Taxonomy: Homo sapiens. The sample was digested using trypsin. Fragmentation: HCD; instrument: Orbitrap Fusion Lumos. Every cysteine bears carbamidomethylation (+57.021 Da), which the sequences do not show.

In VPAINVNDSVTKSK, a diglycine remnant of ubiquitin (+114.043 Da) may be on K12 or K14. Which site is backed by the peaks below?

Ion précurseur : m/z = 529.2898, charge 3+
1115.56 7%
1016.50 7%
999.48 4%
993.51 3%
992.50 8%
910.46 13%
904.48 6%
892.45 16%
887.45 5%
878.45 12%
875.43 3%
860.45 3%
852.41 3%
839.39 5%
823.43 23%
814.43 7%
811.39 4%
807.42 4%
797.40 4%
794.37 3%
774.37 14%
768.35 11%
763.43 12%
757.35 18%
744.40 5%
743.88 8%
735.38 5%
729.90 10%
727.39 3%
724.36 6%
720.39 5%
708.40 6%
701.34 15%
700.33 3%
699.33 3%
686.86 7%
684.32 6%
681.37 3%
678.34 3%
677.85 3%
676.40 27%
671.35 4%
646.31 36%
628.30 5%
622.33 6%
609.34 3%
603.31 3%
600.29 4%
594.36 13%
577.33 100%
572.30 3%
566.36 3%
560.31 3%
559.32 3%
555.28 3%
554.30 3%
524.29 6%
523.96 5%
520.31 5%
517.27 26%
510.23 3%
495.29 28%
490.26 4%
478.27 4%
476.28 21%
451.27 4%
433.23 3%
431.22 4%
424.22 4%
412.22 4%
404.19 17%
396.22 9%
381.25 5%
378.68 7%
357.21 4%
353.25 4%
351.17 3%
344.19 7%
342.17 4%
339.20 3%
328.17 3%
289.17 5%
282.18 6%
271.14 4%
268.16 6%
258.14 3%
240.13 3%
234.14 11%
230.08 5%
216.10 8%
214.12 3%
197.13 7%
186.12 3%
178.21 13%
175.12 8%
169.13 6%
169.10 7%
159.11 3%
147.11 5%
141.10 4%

There is a fit between y1+ at 147.11 and y2+ at 234.14 and K12, and none between y1+ at 147.11 and y2+ at 234.14 and K14. The peptide is VPAINVNDSVTK[GG]SK, with the modification on K12.

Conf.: very strong
Ions assigned: 577.33 -> y4+, 495.29 -> b5+, 676.40 -> y5+, 823.43 -> b8+, 476.28 -> y3+, 892.45 -> b9-H2O+, 594.36 -> b6+, 910.46 -> b9+, 763.43 -> y6+, 878.45 -> y7+, 234.14 -> y2+, 396.22 -> int PAIN, 992.50 -> y8+, 686.86 -> y12-NH3++, 197.13 -> b2+, 344.19 -> int TK[GG], 169.10 -> int PA, 268.16 -> b3+, 282.18 -> int PAI, 169.13 -> a2+, 708.40 -> b7+, 381.25 -> b4+, 289.17 -> y4++, 735.38 -> y13-NH3++, 230.08 -> int ND, 147.11 -> y1+, 353.25 -> a4+, 431.22 -> y7-NH3++, 478.27 -> b5-NH3+, 141.10 -> int PA-CO, 214.12 -> int NV, 566.36 -> a6+, 860.45 -> y7-H2O+, 559.32 -> y4-H2O+, 186.12 -> int NV-CO, 609.34 -> int PAINVN, 603.31 -> y10++
Another precursor seems to contribute: TNEKVELQELNDR [z=3] - 175.12 -> y1+, 216.10 -> b2+, 404.19 -> y3+, 517.27 -> y4+, 646.31 -> y5+, 701.34 -> b6+, 774.37 -> y6+, 814.43 -> b7+, 887.45 -> y7+, 1016.50 -> y8+, 1115.56 -> y9+